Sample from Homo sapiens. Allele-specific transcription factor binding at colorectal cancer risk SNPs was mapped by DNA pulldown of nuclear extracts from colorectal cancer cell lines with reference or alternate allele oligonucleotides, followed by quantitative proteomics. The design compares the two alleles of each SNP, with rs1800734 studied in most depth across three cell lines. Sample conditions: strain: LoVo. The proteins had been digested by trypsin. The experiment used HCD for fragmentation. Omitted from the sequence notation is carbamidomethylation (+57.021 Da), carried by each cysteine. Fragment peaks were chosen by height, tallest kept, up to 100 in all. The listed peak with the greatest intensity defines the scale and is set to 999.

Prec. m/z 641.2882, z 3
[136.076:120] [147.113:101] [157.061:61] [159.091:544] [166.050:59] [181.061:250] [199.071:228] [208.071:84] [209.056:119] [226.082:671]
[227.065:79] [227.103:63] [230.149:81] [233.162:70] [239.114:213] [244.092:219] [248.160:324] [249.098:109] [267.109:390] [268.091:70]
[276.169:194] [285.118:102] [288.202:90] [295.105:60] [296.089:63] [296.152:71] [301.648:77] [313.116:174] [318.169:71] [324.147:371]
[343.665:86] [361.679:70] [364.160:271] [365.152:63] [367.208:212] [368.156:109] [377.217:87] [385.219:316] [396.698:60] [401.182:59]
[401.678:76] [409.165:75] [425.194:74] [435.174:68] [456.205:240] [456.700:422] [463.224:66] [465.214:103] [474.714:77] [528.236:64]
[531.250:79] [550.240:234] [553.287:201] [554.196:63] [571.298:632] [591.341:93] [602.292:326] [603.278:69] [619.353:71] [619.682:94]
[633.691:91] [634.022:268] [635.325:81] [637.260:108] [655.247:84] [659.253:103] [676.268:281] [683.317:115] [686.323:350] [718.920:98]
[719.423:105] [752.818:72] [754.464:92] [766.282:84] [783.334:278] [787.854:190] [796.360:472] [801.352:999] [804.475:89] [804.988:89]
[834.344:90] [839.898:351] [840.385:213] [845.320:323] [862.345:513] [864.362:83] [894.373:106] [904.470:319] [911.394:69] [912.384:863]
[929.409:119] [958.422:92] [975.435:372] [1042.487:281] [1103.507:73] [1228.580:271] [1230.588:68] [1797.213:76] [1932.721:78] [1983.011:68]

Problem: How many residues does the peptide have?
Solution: Length: 15 residues.

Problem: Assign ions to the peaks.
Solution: 147.113 (y1), 248.160 (y2), 385.219 (y3), 571.298 (y4), 686.323 (y5), 343.665 (y5^2), 801.352 (y6), 401.182 (y6^2), 929.409 (y7), 465.214 (y7^2), 1042.487 (y8), 1228.580 (y9), 683.317 (y10^2), 796.360 (y12^2), 531.250 (y12^3), 839.898 (y13^2), 244.092 (b2), 676.268 (b11^2), 230.149 (y2-18), 367.208 (y3-18), 553.287 (y4-18), 783.334 (y6-18), 911.394 (y7-18), 912.384 (y7-17), 456.205 (y7-18^2), 456.700 (y7-17^2), 787.854 (y12-17^2), 226.082 (b2-18), 227.065 (b2-17), 313.116 (b3-18), 862.345 (b7-18), 975.435 (b8-18), 1103.507 (b9-18), 227.103 (int. PE), 239.114 (int. HT), 249.098 (int. EH-18), 267.109 (int. EH), 296.152 (int. HW-28), 324.147 (int. HW), 364.160 (int. PEH), 425.194 (int. WHT), 550.240 (int. PEHW), 554.196 (int. N[Deamidated]DWH), 159.091 (imm. W)

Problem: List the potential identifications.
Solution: ENSPEHWLQN[Deamidated]DWHTK
Probability: 99%